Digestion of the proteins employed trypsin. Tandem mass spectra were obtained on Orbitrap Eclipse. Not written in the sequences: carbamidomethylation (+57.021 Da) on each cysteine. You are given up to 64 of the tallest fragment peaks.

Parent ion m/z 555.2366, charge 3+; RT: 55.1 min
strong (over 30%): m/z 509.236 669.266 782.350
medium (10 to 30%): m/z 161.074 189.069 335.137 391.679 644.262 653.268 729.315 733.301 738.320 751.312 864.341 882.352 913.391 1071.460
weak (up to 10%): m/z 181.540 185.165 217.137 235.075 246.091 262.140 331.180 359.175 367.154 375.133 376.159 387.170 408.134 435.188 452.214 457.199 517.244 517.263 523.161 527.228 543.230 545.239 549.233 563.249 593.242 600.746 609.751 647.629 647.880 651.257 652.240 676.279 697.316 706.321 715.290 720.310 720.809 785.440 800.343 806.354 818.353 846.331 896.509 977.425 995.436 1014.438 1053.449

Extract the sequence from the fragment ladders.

The neutral mass calculated from the precursor m/z 555.2366 and charge 3+ is 1662.688 Da.

For the y series, read from the C-terminus and start from water plus a proton (19.018):
y2 262.140: +243.122 = tentatively D + K, or R + S, order unknown
y3 452.214: +190.074 = W(+3.99)
y4 509.236: +57.022 = G
y5 669.266: +160.030 = C(+57.02)
y6 782.350: +113.084 = L/I
y7 913.391: +131.041 = M
y8 1014.438: +101.047 = T
y9 1071.460: +57.022 = G
From the final y ion to the whole peptide (MH+): 592.24 = a gap of unknown composition

Start at 1.007 (a proton) and follow the b series from the N-terminus:
b2 189.069: +188.062 = tentatively G + M, or S + T, order unknown
b3 246.091: +57.022 = G
b4 359.175: +113.084 = L/I
b6 593.242: +234.067 = tentatively M(+15.99) + S, order unknown
b8 751.312: +158.070 = tentatively A + S, or G + T, order unknown
b9 882.352: +131.040 = M
b10 995.436: +113.084 = L/I

The steps fix <gap 188.062>GL<gap 234.067>GTMLCGW[+3.9949]<gap 243.122>, where a mass stands for residues that they leave open. Read L as L or I.

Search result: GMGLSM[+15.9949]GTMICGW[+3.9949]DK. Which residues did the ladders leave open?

The gap of 188.062 is GM, calculated 188.062.
The gap of 234.067 is SM[+15.9949], calculated 234.067.
The gap of 243.122 is DK, calculated 243.122.
Its calculated mass is 1662.687 Da, and the precursor gives 1662.688.

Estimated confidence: probable
Annotated peaks:
a2	161.074
b2	189.069
SM[+15.9949] internal	235.075
b3	246.091
y2	262.140
a4	331.180
y5^2	335.137
b4	359.175
y6^2	391.679
CGW[+3.9949] internal	408.134
y3-NH3	435.188
y3	452.214
y7^2	457.199
y4	509.236
CGW[+3.9949]D internal	523.161
y9-H2O^2	527.228
p-H2O^3	549.233
b6	593.242
y10-H2O^2	600.746
y10^2	609.751
y11-H2O^2	644.262
y5-H2O	651.257
y5-NH3	652.240
y11^2	653.268
y5	669.266
y13-CH4SO^2	706.321
y13-H2O^2	729.315
b8-H2O	733.301
y13^2	738.320
b8	751.312
y6	782.350
b9-CH4SO	818.353
b9-H2O	864.341
b9	882.352
y7	913.391
b10-H2O	977.425
b10	995.436
y8	1014.438
y9-H2O	1053.449
y9	1071.460